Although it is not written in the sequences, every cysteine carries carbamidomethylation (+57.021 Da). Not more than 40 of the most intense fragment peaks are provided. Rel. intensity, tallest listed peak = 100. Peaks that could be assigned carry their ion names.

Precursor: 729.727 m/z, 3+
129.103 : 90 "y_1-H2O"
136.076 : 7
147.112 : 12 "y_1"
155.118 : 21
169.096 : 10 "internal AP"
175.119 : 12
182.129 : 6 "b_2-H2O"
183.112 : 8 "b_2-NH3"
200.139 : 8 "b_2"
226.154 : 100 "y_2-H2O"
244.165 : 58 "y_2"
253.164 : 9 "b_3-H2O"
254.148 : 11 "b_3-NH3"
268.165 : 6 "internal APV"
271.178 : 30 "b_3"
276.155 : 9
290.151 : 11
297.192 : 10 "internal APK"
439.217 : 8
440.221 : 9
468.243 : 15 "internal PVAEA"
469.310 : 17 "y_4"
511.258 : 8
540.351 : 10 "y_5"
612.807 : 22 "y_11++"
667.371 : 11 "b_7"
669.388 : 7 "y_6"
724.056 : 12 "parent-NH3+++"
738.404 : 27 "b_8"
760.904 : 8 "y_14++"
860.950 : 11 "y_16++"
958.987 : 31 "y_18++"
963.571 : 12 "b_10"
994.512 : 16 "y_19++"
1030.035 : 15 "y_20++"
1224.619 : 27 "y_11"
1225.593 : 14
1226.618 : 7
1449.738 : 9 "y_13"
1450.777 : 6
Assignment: KAAPVAEAPKPAEEEEAPKPK (confident)
Monoisotopic mass: 2186.1583 Da; Matched intensity: 84%; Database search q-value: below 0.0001; Observed mass: 2186.159 Da; Residues the ladder does not order: P4-V5, A6-E7, P9-K10, P11-E15, P18-K19

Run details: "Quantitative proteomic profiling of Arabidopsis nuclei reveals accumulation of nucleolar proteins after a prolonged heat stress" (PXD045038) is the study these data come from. The sample under study is from Arabidopsis thaliana. Sample details: strain: Col-0; material: seedling nuclei; time: 15-day-old seedlings; medium: MS medium with 1% sucrose; extract: nuclear protein extract. The digestion used trypsin. The spectra were recorded on Q Exactive Plus.